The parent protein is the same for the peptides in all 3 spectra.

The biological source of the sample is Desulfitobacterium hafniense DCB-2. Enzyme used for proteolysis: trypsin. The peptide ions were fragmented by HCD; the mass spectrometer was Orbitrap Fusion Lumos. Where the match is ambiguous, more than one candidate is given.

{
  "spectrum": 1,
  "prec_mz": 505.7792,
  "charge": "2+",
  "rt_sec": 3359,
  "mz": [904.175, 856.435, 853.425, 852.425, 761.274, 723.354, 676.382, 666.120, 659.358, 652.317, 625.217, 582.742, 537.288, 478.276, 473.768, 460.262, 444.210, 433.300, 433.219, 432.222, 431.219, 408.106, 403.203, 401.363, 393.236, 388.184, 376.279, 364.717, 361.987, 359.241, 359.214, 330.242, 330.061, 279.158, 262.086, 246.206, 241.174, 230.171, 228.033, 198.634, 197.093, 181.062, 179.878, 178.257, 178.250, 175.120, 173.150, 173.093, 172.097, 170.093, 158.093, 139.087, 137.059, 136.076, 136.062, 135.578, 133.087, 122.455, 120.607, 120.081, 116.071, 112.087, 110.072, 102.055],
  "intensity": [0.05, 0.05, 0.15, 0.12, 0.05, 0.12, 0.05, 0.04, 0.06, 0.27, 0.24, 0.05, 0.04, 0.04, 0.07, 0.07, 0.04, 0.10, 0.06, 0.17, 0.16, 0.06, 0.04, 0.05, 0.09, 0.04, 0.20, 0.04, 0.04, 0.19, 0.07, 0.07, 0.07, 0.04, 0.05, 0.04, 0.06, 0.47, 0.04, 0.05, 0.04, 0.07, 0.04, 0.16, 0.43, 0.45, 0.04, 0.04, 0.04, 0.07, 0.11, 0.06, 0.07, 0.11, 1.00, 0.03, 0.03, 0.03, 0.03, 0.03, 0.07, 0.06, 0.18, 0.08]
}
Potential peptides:
  [+229.1629]-YGSDAIR, probability 90%
Ion assignments: {"230.17": "whole tag", "175.12": "y1", "652.32": "b4", "359.24": "y3", "723.35": "b5", "158.09": "y1-NH3", "136.08": "imm Y", "393.24": "b1", "112.09": "imm R-NH3", "537.29": "b3"}

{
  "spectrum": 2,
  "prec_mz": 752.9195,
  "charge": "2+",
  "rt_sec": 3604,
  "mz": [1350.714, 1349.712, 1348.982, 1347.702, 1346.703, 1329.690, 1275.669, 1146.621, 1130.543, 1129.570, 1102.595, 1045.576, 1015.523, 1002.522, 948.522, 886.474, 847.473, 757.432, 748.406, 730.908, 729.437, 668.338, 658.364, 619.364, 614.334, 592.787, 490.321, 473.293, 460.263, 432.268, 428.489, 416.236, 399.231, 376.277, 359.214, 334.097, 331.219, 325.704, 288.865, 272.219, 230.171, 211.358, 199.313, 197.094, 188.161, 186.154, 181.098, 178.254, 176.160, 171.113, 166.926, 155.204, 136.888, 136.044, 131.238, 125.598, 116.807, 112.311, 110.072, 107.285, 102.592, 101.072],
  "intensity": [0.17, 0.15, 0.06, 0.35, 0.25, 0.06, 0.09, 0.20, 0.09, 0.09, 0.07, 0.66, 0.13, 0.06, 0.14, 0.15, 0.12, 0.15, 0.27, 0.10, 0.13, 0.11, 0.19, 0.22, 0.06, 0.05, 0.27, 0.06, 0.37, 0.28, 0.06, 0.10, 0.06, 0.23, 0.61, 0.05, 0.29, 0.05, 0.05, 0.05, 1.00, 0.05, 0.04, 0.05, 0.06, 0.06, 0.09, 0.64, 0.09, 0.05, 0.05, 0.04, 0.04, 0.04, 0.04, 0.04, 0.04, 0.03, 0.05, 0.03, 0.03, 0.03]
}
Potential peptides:
  [+229.1629]-ETPTVEENK[+229.1629], probability 99%
Ion assignments: {"230.17": "whole tag", "1045.58": "y7", "359.21": "b1", "460.26": "b2", "331.22": "a1", "432.27": "a2", "490.32": "y2", "748.41": "y4", "376.28": "y1", "619.36": "y3", "1146.62": "y8", "658.36": "b4", "886.47": "b6", "757.43": "b5", "948.52": "y6", "729.44": "a5", "1015.52": "b7", "847.47": "y5", "1129.57": "b8", "473.29": "y2-NH3"}

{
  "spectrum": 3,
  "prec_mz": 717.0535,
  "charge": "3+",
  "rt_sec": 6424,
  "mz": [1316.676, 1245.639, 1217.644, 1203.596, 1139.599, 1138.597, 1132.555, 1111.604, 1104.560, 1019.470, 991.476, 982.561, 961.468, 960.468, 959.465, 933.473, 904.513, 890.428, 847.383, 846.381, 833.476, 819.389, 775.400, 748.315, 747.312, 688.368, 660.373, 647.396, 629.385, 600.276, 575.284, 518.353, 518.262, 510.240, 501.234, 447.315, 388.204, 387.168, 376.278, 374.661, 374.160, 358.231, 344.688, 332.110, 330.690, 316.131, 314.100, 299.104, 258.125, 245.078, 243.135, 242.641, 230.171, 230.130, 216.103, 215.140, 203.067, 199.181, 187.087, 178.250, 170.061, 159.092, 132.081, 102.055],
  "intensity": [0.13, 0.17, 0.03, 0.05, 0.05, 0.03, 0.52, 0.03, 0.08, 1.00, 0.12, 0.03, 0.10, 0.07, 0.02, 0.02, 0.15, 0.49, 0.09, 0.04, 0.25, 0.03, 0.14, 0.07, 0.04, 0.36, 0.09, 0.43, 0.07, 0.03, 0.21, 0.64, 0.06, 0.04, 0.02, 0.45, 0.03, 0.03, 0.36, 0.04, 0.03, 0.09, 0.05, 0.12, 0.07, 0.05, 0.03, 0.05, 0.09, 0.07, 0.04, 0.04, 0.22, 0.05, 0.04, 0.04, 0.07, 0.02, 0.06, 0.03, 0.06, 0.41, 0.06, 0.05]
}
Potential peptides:
  [+229.1629]-QC[+57.0215]GISDELLAWEAAK[+229.1629], probability 99%
Ion assignments: {"1019.47": "b7", "518.35": "y3", "1132.56": "b8", "890.43": "b6", "447.32": "y2", "647.40": "y4", "159.09": "imm W", "688.37": "b4", "376.28": "y1", "833.48": "y5", "230.17": "whole tag", "575.28": "b3", "1245.64": "b9", "904.51": "y6", "775.40": "b5", "1316.68": "b10", "991.48": "a7", "332.11": "int SDE", "358.23": "b1", "258.13": "int AW", "660.37": "a4", "1104.56": "a8", "629.39": "y4-H2O", "245.08": "int DE", "203.07": "int SD", "518.26": "b2", "230.13": "int AW-CO", "316.13": "int WE", "102.06": "imm E", "215.14": "int EL-CO", "243.14": "int EL", "387.17": "int AWE", "1217.64": "a9", "314.10": "int SDE-H2O", "501.23": "b2-NH3"}

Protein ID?
Methionine--tRNA ligase (metG, B8FY31).

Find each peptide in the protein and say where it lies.
YGSDAIR (313-319), QCGISDELLAWEAAK (471-485), ETPTVEENK (525-533).

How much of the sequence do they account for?
Covered: 31 of 647 residues = 5%.